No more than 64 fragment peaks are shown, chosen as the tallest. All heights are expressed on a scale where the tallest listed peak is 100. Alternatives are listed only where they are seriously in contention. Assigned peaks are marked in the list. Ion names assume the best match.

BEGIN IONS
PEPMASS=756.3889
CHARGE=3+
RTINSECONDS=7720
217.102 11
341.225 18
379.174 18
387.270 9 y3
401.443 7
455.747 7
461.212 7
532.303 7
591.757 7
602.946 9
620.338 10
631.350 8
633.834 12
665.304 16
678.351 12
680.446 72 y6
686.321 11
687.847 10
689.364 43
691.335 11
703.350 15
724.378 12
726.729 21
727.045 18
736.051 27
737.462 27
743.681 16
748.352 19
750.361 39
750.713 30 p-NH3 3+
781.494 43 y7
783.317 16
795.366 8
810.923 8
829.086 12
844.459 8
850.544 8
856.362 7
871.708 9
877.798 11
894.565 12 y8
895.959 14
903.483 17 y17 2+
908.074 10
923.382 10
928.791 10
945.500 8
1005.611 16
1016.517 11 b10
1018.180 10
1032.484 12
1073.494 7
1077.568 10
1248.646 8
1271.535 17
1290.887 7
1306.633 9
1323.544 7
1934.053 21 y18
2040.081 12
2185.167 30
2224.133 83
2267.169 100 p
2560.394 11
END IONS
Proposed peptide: M(ox)SVQPTVSLGGFEITPPVVLR + an aluminium ion in place of three protons (+23.958 Da) (site open)
Posterior probability: 0.35
Neutral mass: 2266.145 Da

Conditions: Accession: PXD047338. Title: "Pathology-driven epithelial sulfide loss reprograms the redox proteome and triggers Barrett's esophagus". Sample from Homo sapiens. Conditions of this sample: material: esophageal biopsy. enzyme=trypsin. Which instrument? timsTOF Pro 2.